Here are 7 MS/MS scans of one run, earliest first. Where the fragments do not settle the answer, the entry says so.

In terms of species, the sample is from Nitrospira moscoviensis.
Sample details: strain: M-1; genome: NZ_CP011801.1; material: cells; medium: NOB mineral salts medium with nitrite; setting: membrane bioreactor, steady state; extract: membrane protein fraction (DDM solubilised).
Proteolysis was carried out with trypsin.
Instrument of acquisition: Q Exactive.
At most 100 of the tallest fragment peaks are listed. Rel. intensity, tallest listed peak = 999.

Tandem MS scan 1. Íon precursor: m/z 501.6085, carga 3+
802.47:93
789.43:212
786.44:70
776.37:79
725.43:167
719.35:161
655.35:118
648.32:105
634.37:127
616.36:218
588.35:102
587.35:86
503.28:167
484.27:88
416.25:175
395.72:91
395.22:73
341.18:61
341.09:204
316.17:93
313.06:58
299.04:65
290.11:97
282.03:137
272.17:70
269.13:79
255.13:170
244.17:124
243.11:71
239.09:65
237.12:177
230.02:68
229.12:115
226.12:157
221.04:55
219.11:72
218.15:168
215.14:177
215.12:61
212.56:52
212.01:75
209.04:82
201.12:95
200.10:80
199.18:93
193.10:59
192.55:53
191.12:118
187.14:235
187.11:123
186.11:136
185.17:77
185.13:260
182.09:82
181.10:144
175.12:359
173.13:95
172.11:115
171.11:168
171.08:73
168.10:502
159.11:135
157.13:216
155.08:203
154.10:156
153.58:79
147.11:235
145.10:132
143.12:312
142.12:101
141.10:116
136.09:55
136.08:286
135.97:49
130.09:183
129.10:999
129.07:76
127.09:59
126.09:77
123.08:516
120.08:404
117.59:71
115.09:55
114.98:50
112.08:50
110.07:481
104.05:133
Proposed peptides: no reliable match

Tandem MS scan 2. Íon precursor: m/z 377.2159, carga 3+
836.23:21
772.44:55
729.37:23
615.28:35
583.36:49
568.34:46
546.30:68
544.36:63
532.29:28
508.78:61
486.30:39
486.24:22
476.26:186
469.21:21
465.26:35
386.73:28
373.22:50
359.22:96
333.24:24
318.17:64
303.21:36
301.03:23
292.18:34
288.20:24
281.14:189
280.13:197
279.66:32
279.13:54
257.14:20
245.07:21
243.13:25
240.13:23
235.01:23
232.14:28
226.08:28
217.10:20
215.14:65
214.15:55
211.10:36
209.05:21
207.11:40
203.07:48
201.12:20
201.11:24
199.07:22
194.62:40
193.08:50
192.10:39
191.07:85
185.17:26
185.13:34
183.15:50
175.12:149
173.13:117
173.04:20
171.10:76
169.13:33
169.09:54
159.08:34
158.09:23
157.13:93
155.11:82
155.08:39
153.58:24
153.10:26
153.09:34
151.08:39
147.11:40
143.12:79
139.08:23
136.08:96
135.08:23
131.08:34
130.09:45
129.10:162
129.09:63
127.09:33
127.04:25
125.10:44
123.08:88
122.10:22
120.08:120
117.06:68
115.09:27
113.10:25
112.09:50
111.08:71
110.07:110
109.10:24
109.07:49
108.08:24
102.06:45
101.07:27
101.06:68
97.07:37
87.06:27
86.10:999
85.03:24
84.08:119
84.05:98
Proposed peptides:
#1 LSALLEDRGR (speculative)
Assignments:
84.05 → immonium E-H2O
86.10 → immonium L/I
102.06 → immonium E
112.09 → immonium R-NH3
158.09 → y_1-NH3
173.13 → a_2
175.12 → y_1
194.62 → y_3^2
201.12 → b_2
232.14 → y_2
243.13 → y_4-H2O^2
465.26 → y_8^2
486.24 → y_4-NH3
508.78 → y_9^2
615.28 → y_5-NH3

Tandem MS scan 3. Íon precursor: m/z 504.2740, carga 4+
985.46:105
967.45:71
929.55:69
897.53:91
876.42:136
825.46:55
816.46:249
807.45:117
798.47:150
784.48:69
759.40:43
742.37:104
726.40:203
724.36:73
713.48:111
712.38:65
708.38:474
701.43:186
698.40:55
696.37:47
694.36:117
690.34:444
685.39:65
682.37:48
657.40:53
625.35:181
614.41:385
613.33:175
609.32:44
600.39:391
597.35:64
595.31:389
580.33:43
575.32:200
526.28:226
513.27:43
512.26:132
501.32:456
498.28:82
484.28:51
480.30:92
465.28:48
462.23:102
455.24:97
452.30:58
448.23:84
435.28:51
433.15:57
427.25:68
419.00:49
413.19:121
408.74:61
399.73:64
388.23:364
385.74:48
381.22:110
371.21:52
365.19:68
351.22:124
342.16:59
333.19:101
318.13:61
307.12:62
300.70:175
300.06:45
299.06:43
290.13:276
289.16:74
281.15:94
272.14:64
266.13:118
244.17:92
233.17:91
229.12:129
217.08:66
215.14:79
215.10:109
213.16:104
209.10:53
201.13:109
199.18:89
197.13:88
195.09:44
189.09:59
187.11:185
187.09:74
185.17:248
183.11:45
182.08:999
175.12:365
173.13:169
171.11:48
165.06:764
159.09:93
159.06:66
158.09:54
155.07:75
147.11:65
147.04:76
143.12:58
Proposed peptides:
#1 ELRVDEQDVIDTPSLKR selected as M+1 (good)
Share of listed intensity explained: 20%
Stretches of unproven order: E1-D5, Q7-D8, P13-K16
Assignments:
158.09 → y_1-NH3
175.12 → y_1
215.14 → a_2
300.70 → y_5^2
351.22 → y_6^2
371.21 → int. RVD
381.22 → b_3-H2O
399.73 → y_7-H2O^2
408.74 → y_7^2
465.28 → y_8^2
480.30 → b_4-H2O
600.39 → y_5
613.33 → b_5
701.43 → y_6
724.36 → b_6-H2O
742.37 → b_6
816.46 → y_7
929.55 → y_8
967.45 → b_8-H2O
985.46 → b_8

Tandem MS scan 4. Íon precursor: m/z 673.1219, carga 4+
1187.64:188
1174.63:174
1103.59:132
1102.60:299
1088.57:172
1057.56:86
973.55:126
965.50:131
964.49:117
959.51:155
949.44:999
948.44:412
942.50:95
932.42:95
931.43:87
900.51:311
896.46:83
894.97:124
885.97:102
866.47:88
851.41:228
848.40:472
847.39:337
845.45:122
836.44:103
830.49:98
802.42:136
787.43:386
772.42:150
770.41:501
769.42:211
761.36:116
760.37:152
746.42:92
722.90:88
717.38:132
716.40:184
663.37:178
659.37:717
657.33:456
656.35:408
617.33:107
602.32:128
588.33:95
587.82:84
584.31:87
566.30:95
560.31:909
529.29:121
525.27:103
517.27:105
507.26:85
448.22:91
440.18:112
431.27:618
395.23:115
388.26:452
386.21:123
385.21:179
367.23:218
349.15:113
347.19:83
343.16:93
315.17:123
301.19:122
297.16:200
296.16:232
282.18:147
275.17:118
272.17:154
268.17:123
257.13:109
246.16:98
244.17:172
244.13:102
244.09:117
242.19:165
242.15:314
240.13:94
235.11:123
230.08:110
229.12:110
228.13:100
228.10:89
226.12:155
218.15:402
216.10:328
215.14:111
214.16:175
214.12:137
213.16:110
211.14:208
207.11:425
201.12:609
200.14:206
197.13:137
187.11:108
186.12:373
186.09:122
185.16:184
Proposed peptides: unassigned

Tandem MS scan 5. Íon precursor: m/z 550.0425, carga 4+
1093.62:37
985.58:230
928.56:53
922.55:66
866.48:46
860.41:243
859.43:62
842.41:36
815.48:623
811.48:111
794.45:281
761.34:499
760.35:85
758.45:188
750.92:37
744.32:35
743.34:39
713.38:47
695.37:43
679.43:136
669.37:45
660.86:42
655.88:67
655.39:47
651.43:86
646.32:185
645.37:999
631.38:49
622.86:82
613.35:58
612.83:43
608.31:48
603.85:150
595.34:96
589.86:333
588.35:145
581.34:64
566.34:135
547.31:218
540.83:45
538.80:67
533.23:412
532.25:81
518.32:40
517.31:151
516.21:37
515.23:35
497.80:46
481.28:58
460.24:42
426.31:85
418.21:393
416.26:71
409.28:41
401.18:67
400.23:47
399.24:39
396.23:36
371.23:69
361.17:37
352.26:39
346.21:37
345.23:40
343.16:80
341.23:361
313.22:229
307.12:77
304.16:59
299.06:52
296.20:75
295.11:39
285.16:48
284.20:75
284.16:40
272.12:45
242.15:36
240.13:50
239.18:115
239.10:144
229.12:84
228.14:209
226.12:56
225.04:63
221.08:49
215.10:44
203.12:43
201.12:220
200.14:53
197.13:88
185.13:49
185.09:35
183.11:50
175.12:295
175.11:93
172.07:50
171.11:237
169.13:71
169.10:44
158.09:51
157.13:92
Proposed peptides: unassigned

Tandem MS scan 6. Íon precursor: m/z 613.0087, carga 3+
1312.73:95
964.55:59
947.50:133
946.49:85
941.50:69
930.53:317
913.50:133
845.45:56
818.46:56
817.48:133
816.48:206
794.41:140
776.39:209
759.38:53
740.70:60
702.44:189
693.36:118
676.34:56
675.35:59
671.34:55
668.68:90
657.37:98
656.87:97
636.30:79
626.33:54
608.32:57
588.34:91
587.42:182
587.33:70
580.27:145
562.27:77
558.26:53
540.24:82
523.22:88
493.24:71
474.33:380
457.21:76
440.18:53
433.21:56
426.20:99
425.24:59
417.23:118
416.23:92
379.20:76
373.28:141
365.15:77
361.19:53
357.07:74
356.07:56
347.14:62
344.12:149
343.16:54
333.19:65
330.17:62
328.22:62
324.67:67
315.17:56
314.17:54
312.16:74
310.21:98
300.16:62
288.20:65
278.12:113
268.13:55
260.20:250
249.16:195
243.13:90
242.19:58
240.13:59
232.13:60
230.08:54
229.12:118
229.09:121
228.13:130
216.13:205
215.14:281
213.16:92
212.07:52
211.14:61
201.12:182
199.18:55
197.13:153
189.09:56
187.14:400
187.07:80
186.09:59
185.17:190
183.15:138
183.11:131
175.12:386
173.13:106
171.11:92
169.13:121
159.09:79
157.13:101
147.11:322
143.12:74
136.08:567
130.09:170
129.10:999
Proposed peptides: unidentified

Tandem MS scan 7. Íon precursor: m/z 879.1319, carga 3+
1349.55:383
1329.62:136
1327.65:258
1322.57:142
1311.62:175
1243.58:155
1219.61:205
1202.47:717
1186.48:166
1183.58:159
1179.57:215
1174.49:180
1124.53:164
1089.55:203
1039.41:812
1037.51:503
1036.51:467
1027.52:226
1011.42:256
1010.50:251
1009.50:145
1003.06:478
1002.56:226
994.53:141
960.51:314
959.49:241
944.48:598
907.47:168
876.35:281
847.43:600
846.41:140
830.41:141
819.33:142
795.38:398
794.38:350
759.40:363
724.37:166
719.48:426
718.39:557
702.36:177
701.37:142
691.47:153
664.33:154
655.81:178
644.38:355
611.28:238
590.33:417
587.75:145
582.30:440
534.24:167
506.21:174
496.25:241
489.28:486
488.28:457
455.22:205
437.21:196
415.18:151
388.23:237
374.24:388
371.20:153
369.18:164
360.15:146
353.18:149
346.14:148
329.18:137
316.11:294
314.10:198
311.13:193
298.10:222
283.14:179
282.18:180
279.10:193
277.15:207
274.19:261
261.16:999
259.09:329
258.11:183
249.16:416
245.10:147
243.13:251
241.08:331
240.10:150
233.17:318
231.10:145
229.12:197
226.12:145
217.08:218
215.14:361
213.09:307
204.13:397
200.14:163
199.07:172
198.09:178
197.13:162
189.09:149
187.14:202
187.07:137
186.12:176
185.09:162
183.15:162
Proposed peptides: unknown